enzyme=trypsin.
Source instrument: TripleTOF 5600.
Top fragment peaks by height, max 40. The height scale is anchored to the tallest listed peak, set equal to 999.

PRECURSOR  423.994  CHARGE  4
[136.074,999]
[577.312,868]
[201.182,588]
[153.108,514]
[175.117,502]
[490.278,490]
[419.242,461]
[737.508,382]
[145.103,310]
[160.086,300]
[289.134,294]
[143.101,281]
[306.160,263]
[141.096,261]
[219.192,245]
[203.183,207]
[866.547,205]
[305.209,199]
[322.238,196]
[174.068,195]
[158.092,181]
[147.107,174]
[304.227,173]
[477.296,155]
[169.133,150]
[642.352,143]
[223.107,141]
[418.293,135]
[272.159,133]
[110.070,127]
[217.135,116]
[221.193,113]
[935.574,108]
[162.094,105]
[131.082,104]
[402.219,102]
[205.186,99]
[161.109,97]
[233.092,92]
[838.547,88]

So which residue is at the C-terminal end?
The residue is arginine (R).

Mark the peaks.
y1 +R: 175.12
y2 +M: 306.16
y3 +L: 419.24
y4 +A: 490.28
y5 +S: 577.31
b1 +[iTRAQ8plex]-K[iTRAQ8plex]: 737.51
b2 +E: 866.55
b3++ +S: 477.30
y1-NH3: 158.09
y2-NH3: 289.13
y3-NH3: 402.22
b3-H2O: 935.57
a2: 838.55
int SAL: 272.16
Y immonium: 136.07
whole tag: 305.21

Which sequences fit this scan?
{"[iTRAQ8plex]-K[iTRAQ8plex]ESYSALMR": "99%"}